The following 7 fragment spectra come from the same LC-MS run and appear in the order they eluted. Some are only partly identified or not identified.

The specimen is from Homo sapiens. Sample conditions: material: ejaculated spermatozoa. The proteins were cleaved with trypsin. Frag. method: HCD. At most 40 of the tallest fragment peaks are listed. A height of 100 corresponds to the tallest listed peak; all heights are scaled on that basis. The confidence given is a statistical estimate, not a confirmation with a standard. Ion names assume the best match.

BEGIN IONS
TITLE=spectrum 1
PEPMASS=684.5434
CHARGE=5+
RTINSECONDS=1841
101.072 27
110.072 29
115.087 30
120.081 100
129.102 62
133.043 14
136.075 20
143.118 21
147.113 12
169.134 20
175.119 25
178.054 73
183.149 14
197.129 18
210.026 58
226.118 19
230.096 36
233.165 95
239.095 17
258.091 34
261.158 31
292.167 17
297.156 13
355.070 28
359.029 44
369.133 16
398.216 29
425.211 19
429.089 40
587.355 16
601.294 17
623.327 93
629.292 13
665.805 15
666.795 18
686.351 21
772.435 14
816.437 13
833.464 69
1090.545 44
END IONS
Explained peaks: y1 +K 147.113; y3 +HN 398.216; y5 +PQ 623.327; y7 +PL 833.464; y9 +PC[Carbamidomethyl] 1090.545; b2 +FI 261.158; b5 +C[Carbamidomethyl]AH 629.292; y1-H2O 129.102; y7-NH3 816.437; y10-NH3^2 601.294; a2 233.165; internal PV-CO 169.134; internal PV 197.129; internal QP 226.118; internal PC[Carbamidomethyl]-CO 230.096; internal PC[Carbamidomethyl] 258.091; internal YK 292.167; internal AQP 297.156; internal C[Carbamidomethyl]AH 369.133; internal PVYKV 587.355; immonium Q 101.072; immonium H 110.072; immonium F 120.081; immonium C(cam) 133.043; immonium Y 136.075
Candidate sequences: {"FIC[Carbamidomethyl]AHPASM[Oxidation]SVTPVYKVPAGAQPC[Carbamidomethyl]PLPQHNK": "about even"}
Precursor neutral mass: 3417.681 Da

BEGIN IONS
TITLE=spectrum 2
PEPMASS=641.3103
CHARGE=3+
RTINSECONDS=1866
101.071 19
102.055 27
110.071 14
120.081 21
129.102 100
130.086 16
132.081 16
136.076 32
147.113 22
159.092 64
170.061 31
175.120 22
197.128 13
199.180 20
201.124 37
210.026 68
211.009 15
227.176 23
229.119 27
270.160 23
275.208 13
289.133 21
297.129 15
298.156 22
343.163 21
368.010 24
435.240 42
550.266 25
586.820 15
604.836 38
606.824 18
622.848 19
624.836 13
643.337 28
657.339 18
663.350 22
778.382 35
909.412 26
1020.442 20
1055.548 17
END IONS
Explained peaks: y1 +K 147.113; y2 +K 275.208; y3 +C[Carbamidomethyl] 435.240; y4 +D 550.266; y5 +I 663.350; y6 +D 778.382; y7 +M 909.412; b5 657.339; y1-H2O 129.102; y1-NH3 130.086; y8-NH3 1020.442; b2-NH3 298.156; internal DIN 343.163; immonium Q 101.071; immonium E 102.055; immonium W 159.092
Candidate sequences: {"WKDINVEQMDIDC[Carbamidomethyl]KK": "almost certain"}
Precursor error: +0.9 ppm; Share of listed intensity explained: 46%; Precursor neutral mass: 1920.909 Da; Residues the ladder does not order: W1-N5, V6-Q8

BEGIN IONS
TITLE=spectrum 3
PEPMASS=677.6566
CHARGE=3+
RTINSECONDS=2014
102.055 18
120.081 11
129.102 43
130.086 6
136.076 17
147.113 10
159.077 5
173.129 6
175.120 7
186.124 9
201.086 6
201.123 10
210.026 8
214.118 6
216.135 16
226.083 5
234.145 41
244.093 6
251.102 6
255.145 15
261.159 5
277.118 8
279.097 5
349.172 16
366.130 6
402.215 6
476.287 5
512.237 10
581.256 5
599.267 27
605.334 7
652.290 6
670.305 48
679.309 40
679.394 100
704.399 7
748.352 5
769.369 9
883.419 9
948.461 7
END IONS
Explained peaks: y1 +K 147.113; y2 +S 234.145; y3 +D 349.172; y4 +Y 512.237; y5 +S 599.267; y6 +A 670.305; y7 +V 769.369; y8 +N 883.419; b2 +LS 201.123; b4 +KF 476.287; b5 +E 605.334; b6 +V 704.399; b8 +ED 948.461; y1-H2O 129.102; y1-NH3 130.086; y2-H2O 216.135; y5-H2O 581.256; y6-H2O 652.290; a2 173.129; internal AS 159.077; internal NV-CO 186.124; internal AE 201.086; internal NV 214.118; internal EN-H2O 226.083; internal EN 244.093; internal SY 251.102; internal FE 277.118; internal YD 279.097; internal SYD 366.130; immonium E 102.055; immonium F 120.081; immonium Y 136.076
Candidate sequences: {"LSKFEVEDAENVASYDSK": "almost certain"}
Precursor error: -0.0 ppm; Share of listed intensity explained: 68%; Precursor neutral mass: 2029.948 Da; Residues the ladder does not order: L1-S2, K3-F4, E7-D8, A9-E10

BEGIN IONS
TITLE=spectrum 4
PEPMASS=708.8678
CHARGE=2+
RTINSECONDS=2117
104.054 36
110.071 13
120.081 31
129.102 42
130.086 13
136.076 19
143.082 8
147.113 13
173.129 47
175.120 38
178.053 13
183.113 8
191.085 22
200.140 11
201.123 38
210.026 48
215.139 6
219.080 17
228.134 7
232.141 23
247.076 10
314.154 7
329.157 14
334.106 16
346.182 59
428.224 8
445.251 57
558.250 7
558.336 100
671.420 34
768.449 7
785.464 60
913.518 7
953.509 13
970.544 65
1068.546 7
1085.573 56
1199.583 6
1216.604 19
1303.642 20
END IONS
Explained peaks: y1 +R 175.120; y2 +G 232.141; y3 +N 346.182; y4 +V 445.251; y5 +L 558.336; y6 +I 671.420; y7 +N 785.464; y8 +Q 913.518; y9 +G 970.544; y10 +D 1085.573; y11 +M 1216.604; y12 +S 1303.642; b2 +IS 201.123; y3-NH3 329.157; y4-NH3 428.224; y7-NH3 768.449; y9-NH3 953.509; y10-NH3 1068.546; y11-NH3 1199.583; b2-H2O 183.113; b3-H2O 314.154; a2 173.129; internal SM-CO 191.085; internal NI-CO 200.140; internal SM 219.080; internal NI 228.134; internal MD 247.076; internal SMD 334.106; immonium M 104.054
Candidate sequences: {"ISMDGQNILVNGR": "almost certain"}
Precursor error: +1.4 ppm; Share of listed intensity explained: 79%; Precursor neutral mass: 1415.721 Da; Residues the ladder does not order: none

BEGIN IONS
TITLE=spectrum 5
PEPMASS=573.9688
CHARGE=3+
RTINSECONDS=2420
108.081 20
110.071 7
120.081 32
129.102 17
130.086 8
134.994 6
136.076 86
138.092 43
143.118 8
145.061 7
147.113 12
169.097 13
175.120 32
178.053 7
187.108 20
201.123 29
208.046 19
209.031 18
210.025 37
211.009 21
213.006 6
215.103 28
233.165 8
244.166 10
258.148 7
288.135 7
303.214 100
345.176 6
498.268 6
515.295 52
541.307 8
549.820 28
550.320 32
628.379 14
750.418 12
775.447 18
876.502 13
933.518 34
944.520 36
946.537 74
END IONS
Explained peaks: y1 +R 175.120; y2 +K 303.214; y4 +PD 515.295; y4^2 258.148; y5 +I 628.379; y6 +F 775.447; y7 +T 876.502; y8 +G 933.518; b2 +VD 215.103; y4-NH3 498.268; a2 187.108; immonium F 120.081
Candidate sequences: {"VDISSN[Deamidated]GLGTFIPDKR": "almost certain"}
Precursor error: +0.4 ppm; Share of listed intensity explained: 38%; Precursor neutral mass: 1718.885 Da; Residues the ladder does not order: V1-D2, I3-L8, P13-D14

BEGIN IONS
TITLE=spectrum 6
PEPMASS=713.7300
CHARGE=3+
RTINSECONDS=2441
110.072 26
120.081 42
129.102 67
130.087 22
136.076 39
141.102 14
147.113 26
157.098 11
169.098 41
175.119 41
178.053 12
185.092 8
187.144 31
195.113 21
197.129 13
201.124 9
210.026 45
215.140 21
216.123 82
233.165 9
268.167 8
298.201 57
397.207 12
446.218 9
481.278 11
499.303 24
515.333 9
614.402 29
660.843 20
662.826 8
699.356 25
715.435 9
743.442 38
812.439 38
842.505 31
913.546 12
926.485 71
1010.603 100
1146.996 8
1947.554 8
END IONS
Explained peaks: y1 +R 175.119; y4 +LQV 515.333; y5 +V 614.402; y6 +E 743.442; y7 +V 842.505; y8 +A 913.546; y9 +P 1010.603; b1 +[Carbamyl]-I 157.098; a1 129.102; internal PAV 268.167; internal PAVE 397.207; internal PGVLN 481.278; immonium H 110.072
Candidate sequences: {"[Carbamyl]-IGNHPGVLNPSPAVEVLQVR": "highly likely"}
Precursor error: +4.0 ppm; Share of listed intensity explained: 36%; Precursor neutral mass: 2138.168 Da; Residues the ladder does not order: G2-S11, L17-V19

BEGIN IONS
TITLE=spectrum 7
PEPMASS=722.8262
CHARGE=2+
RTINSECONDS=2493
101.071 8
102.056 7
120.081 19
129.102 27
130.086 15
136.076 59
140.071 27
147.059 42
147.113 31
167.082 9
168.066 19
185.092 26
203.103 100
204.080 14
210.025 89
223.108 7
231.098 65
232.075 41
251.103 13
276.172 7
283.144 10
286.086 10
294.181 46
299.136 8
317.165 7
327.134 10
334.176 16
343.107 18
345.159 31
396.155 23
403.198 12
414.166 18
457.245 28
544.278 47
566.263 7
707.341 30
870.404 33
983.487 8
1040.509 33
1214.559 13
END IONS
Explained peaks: y1 +K 147.113; y2 +F 294.181; y3 +Y 457.245; y4 +S 544.278; y5 +Y 707.341; y6 +Y 870.404; y7 +L 983.487; y8 +G 1040.509; y1-H2O 129.102; y1-NH3 130.086; y2-H2O 276.172; internal GLY 334.176; internal YYS-H2O 396.155; internal YYS 414.166; immonium E 102.056; immonium F 120.081; immonium Y 136.076
Candidate sequences: {"[Carbamyl]-TEMGLYYSYFK": "almost certain"}
Precursor error: -0.1 ppm; Share of listed intensity explained: 43%; Precursor neutral mass: 1443.638 Da; Residues the ladder does not order: T1-M3